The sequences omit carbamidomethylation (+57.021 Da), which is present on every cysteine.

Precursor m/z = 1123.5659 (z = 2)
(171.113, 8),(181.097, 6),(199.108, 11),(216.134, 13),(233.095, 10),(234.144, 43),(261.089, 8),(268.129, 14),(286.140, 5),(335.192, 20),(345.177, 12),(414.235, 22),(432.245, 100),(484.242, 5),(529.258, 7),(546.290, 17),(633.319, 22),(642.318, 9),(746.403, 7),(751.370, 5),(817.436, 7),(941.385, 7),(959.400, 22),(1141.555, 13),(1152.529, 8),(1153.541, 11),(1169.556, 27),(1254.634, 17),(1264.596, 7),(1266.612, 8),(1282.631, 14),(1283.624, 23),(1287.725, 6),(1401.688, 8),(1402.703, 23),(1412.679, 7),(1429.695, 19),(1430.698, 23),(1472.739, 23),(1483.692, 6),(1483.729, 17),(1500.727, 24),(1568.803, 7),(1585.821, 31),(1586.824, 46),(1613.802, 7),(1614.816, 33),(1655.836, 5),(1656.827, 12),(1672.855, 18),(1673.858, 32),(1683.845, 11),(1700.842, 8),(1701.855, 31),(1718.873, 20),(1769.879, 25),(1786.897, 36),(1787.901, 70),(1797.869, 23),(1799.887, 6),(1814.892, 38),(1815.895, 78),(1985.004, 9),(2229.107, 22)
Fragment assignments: 171.113 = int. PT-CO, 181.097 = int. PT-H2O, 199.108 = int. PT, 216.134 = y(2)-H2O, 233.095 = a(2), 234.144 = y(2), 261.089 = b(2), 268.129 = int. PTS-H2O, 286.140 = int. PTS, 335.192 = y(3), 414.235 = y(4)-H2O, 432.245 = y(4), 529.258 = y(5)-NH3, 546.290 = y(5), 633.319 = y(6), 746.403 = y(7), 817.436 = y(8), 941.385 = b(8)-H2O, 959.400 = b(8), 1152.529 = b(10)-NH3, 1153.541 = b(10)-NH3 M+1, 1169.556 = b(10), 1264.596 = b(11)-H2O, 1282.631 = b(11), 1287.725 = y(12), 1401.688 = a(12), 1412.679 = b(12)-NH3, 1429.695 = b(12), 1430.698 = b(12) M+1, 1472.739 = a(13), 1483.692 = b(13)-NH3, 1500.727 = b(13), 1585.821 = a(14), 1586.824 = a(14) M+1, 1613.802 = b(14), 1672.855 = a(15), 1673.858 = a(15) M+1, 1683.845 = b(15)-NH3, 1700.842 = b(15), 1786.897 = a(16), 1787.901 = a(16) M+1, 1797.869 = b(16)-NH3, 1814.892 = b(16), 1815.895 = b(16) M+1
Interpretation: EMANNNERPIIFALSNPTSK - 99%
Chemical formula: C96H156N28O32S
Theoretical neutral mass: 2245.1161 Da
Bond coverage: 11 of 19
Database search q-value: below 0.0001
Protein match: Malic enzyme (g.35329, A0A1B6FNU9)
Residues the ladder does not order: E1-M2, A3-R8, P9-I10, S19-K20

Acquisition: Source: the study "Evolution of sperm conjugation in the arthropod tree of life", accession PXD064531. Conditions of this sample: organism: Cuerna striata; material: spermatostyles (pooled from several males); extract: SDS-PAGE gel slice, in-gel tryptic digest; fraction: gel slice 2. Proteolytic enzyme: trypsin. Instrument used: Orbitrap Fusion Lumos.